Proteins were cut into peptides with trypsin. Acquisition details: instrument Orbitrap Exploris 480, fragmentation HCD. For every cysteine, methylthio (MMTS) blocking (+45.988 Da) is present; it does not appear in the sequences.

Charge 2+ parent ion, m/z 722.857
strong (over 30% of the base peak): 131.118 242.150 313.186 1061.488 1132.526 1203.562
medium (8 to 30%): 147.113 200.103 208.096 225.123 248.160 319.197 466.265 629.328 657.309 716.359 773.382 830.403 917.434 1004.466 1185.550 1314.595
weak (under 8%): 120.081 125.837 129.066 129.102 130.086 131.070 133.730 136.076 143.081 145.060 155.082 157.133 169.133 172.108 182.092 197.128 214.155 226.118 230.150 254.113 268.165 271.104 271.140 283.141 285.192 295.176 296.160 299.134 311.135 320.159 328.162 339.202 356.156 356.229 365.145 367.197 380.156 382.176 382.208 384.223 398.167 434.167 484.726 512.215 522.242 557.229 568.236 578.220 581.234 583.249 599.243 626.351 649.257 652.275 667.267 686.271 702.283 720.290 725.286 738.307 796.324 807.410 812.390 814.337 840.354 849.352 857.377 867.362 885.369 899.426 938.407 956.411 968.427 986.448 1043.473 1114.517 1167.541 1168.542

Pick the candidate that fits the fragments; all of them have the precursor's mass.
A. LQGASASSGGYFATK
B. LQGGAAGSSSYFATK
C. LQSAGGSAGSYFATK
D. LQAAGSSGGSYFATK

The answer is LQAAGSSGGSYFATK, option D.

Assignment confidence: confident
What each peak is:
y1 147.113
y2 248.160
y3 319.197
y4 466.265
y5 629.328
y6 716.359
y7 773.382
y8 830.403
y9 917.434
y10 1004.466
y11 1061.488
y12 1132.526
y13 1203.562
b2 242.150
b3 313.186
b4 384.223
y1-H2O 129.102
y1-NH3 130.086
y2-H2O 230.150
y8-H2O 812.390
y9-H2O 899.426
y10-H2O 986.448
y11-H2O 1043.473
y11-H2O++ 522.242
y12-H2O 1114.517
y13-H2O 1185.550
y14-NH3 1314.595
y14-H2O++ 657.309
b2-NH3 225.123
b3-H2O 295.176
b3-NH3 296.160
b4-NH3 367.197
a2 214.155
a3 285.192
a4 356.229
internal AG 129.066
internal AA 143.081
internal GS 145.060
internal QA-CO 172.108
internal QA 200.103
internal QAA 271.140
internal FAT 320.159
internal QAAG 328.162
internal GGSY 365.145
internal YFA 382.176
internal SYF 398.167
immonium F 120.081
immonium Y 136.076